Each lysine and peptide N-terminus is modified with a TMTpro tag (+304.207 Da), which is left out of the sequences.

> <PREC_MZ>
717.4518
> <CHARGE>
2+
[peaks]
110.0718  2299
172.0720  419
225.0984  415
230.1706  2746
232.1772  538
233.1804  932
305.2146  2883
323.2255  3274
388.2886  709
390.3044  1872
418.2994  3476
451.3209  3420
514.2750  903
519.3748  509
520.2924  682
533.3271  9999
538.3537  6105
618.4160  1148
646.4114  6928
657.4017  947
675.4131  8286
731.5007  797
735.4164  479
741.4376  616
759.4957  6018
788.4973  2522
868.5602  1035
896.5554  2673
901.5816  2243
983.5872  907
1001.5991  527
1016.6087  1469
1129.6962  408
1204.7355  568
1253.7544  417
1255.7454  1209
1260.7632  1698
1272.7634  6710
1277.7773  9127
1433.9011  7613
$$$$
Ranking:
* IDIIHSK, probability 99%
Mods: only the fixed ones | Theoretical neutral mass: 1432.8899 Da | Precursor mass error: -0.6 ppm | Matched intensity: 69% | Observed mass: 1432.889 Da
Peak annotations: 533.33 b2; 675.41 y3; 1433.90 precursor; 646.41 b3; 538.35 y2; 759.50 b4; 418.30 b1; 451.32 y1; 305.21 whole tag; 896.56 b5; 788.50 y4; 110.07 immonium H; 901.58 y5; 390.30 a1; 1016.61 y6; 618.42 a3; 868.56 a5; 657.40 y3-18; 983.59 b6; 731.50 a4; 225.10 HS internal

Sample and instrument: Sample organism: Homo sapiens. The peptides come from proteins digested with trypsin. The mass spectrometer was Q Exactive HF-X. Processing: isotope clusters collapsed and converted to charge 1; other peaks left as measured.